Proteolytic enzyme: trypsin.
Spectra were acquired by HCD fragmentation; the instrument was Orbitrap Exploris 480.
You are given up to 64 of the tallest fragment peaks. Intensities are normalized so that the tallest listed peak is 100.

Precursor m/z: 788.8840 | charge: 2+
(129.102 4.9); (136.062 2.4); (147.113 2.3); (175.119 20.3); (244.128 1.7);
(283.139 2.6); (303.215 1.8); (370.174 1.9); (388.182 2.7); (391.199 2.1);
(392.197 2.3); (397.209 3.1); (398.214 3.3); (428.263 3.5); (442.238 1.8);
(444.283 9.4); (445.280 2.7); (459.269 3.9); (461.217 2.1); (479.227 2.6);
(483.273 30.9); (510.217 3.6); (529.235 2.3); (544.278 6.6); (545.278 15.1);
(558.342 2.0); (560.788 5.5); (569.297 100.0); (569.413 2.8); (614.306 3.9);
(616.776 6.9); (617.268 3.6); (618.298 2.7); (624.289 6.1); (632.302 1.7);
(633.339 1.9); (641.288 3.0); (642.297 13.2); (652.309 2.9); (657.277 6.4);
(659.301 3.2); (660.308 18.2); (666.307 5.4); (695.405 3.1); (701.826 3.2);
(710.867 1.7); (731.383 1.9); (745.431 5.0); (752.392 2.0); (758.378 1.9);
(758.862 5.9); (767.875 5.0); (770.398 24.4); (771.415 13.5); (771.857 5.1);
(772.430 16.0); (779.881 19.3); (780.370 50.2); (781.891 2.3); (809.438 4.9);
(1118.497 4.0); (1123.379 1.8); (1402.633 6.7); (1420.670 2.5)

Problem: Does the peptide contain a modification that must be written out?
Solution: Yes. Modification entry: cyclisation to pyroglutamate on the N-terminus.

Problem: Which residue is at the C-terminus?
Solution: Arginine, written R.

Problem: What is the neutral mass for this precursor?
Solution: 1575.753 Da = 2 × (m/z − 1.00728).

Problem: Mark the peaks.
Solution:
175.119,y1
459.269,y4
558.342,y5
809.438,y7
483.273,y8 2+
569.297,y10 2+
510.217,b10 2+
1118.497,b11
616.776,b12 2+
666.307,b13 2+
1402.633,b14
701.826,b14 2+
442.238,y4-NH3
560.788,y10-NH3 2+
618.298,y11-NH3 2+
779.881,precursor-H2O 2+
780.370,precursor-NH3 2+

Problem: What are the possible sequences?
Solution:
1) (pyro)-QAAADGDRNHVNVAR | secure, 99%

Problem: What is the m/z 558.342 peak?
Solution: m/z 558.342 is due to y5, that is, the last 5 residues (VNVAR), charge 1+.

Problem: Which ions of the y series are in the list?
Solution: y1, y4, y5, y7, y8 and y10.